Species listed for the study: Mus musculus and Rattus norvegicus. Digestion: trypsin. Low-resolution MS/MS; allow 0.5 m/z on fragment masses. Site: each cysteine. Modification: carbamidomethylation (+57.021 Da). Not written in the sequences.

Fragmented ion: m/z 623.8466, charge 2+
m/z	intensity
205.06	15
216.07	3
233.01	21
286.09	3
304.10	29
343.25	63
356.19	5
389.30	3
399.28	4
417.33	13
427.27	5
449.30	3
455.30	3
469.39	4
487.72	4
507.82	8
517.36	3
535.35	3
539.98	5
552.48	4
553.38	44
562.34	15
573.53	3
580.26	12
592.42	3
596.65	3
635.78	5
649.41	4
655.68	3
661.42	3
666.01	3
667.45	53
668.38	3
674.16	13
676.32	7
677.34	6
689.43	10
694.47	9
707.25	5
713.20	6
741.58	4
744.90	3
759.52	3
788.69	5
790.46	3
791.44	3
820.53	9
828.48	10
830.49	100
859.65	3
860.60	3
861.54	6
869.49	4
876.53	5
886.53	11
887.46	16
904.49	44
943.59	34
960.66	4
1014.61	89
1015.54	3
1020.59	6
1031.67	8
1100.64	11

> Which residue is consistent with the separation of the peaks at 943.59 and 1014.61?
The peaks are 71.02 apart, matching alanine (A) with residue mass 71.04.

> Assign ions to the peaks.
y7+ = 830.49, y9+ = 1014.61, y3+ = 343.25, y6+ = 667.45, y5+ = 553.38, b8+ = 904.49, y8+ = 943.59, b3+ = 304.10, b2+ = 233.01, b8-NH3+ = 887.46, b5-H2O+ = 562.34, a2+ = 205.06, b4+ = 417.33, b5+ = 580.26, b10+ = 1100.64, b8-H2O+ = 886.53, b6+ = 694.47, y9++ = 507.82, b6-H2O+ = 676.32, b4-H2O+ = 399.28, y6-H2O+ = 649.41, b7+ = 791.44, y9+ 13C = 1015.54, y6+ 13C = 668.38, a4+ = 389.30, b3-H2O+ = 286.09, y5-H2O+ = 535.35

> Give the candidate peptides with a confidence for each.
TMALYNPIPVK [0.99]

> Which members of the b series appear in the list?
b2, b3, b4, b5, b6, b7, b8 and b10.

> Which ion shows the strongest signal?
The ion observed at m/z 830.49 is y7+. It represents the last 7 residues (YNPIPVK), charge 1+.